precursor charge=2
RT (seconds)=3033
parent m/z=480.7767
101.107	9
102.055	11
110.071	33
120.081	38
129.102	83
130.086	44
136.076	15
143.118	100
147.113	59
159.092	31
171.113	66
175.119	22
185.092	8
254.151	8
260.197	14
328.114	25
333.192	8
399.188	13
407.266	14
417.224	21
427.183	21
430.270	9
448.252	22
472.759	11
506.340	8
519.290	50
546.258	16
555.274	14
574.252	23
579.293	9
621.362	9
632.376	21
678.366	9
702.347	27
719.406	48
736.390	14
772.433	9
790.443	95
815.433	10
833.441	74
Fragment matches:
ion	m/z
y1	175.119
y4	448.252
y5	519.290
y6	632.376
y7	719.406
y8	790.443
b2	171.113
y8-H2O	772.433
a2	143.118
Interpretation: AVASLASSVR
Posterior probability: 99%
Runners-up: -
Matched intensity: 39%
Bonds covered: 6 of 9
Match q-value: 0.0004
Species: Bombyx mori
Likely interfering peptide: KPDDVFLK/2 at m/z 481.27, with y1 147.113, y2 260.197, y3 407.266, b5 555.274, y5 621.362, b6 702.347, y6 736.390, b7 815.433, y7 833.441

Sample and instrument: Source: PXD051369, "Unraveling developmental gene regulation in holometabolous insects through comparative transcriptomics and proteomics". Species: Bombyx mori. Experimental condition: material: whole animal; time: egg, freshly laid (white); stage: egg. Digestion: trypsin. MS instrument: Orbitrap Exploris 480 | fragmentation: HCD.